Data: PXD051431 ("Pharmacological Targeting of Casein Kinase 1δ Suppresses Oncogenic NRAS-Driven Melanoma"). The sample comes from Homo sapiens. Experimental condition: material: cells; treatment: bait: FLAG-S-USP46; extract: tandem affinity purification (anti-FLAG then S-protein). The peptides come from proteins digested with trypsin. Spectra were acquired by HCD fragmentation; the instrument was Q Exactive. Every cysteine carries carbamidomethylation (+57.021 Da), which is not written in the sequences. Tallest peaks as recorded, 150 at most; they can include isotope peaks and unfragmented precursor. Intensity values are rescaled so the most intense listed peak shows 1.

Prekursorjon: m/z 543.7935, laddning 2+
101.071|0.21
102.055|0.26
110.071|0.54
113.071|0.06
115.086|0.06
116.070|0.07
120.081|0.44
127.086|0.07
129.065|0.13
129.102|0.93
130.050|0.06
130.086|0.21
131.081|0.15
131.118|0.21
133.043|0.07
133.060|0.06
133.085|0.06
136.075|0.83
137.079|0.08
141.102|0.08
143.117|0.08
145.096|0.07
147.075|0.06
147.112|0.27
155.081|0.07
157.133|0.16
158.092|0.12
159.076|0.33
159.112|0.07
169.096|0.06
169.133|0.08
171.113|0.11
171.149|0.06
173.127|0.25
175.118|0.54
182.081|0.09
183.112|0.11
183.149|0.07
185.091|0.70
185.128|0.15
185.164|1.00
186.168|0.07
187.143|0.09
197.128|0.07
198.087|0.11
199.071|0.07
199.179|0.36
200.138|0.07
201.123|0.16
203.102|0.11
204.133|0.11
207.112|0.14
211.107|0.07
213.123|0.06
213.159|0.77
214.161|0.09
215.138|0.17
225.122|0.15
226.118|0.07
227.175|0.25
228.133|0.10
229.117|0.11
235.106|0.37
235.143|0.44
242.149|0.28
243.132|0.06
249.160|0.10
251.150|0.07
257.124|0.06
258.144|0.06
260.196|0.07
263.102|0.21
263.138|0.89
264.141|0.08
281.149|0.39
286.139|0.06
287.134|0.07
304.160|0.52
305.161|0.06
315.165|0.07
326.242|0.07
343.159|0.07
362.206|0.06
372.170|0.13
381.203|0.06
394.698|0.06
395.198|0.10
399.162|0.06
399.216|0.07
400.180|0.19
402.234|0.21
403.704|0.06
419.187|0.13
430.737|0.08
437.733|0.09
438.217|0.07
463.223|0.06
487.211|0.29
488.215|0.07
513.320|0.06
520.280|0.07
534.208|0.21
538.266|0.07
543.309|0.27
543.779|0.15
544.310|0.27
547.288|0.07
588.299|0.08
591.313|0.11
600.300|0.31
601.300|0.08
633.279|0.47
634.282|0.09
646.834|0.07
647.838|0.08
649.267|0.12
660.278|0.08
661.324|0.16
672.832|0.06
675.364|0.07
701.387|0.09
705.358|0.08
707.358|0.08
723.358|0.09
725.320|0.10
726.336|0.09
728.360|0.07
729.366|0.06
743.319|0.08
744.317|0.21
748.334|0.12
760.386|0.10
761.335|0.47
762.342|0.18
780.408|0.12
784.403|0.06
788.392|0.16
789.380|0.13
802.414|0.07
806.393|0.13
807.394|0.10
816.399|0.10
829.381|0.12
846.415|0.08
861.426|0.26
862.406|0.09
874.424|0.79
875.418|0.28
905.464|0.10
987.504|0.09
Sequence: VLLQVDDER
P(correct): 0.99
Other candidates: nothing close
Modifications: none
Theoretical neutral mass: 1085.5717 Da
Share of listed intensity explained: 26%
Protein's organism: Homo sapiens
Neutral mass: 1085.572 Da
Order taken from the database: none
Annotation: 175.118 [y_1 +R], 304.160 [y_2 +E], 419.187 [y_3 +D], 534.208 [y_4 +D], 633.279 [y_5 +V], 761.335 [y_6 +Q], 874.424 [y_7 +L], 987.504 [y_8 +L], 213.159 [b_2 +VL], 326.242 [b_3 +L], 158.092 [y_1-NH3], 287.134 [y_2-NH3], 743.319 [y_6-H2O], 744.317 [y_6-NH3], 372.170 [y_6-H2O++], 185.164 [a_2], 343.159 [internal QVD], 101.071 [Imm-Q], 102.055 [Imm-E], 186.168 [a_2 13C], 214.161 [b_2 13C], 305.161 [y_2 13C], 634.282 [y_5 13C], 762.342 [y_6 13C]